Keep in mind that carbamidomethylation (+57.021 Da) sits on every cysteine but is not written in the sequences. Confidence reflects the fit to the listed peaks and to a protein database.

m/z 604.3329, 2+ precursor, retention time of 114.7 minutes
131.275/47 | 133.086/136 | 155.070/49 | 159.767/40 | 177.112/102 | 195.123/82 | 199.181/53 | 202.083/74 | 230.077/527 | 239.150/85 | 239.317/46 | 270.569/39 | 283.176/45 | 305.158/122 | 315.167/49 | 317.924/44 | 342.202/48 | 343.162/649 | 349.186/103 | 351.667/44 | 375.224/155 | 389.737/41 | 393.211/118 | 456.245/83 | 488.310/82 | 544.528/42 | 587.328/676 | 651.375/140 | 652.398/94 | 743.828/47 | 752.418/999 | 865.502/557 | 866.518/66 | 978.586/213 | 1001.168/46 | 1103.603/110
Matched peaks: 375.22 y2+, 488.31 y3+, 651.38 y4+, 752.42 y5+, 865.50 y6+, 978.59 y7+, 230.08 b2+, 343.16 b3+, 456.25 b4+, 202.08 a2+, 315.17 a3+, 342.20 int. LK(+100.02)
Call: NDLITYLK(+100.02)K (leaning); NDLITYLKK(+100.02) (doubtful)
Source protein: Cytochrome c isoform 1 (CYC1, P00044)
Location: 98-106
Organism: Saccharomyces cerevisiae
Neutral mass: 1206.651 Da

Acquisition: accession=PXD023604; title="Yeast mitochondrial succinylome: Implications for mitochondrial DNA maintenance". Species sampled: Saccharomyces cerevisiae. The study maps lysine succinylation of proteins in purified mitochondria of Saccharomyces cerevisiae. Mitoplasts from wild type and an LSC1 deletion strain (succinyl-CoA ligase subunit) were analysed in biological triplicates, with anti-succinyllysine enrichment and a protein background aliquot. Proteins were digested with trypsin. Instrument: LTQ Orbitrap Elite, HCD.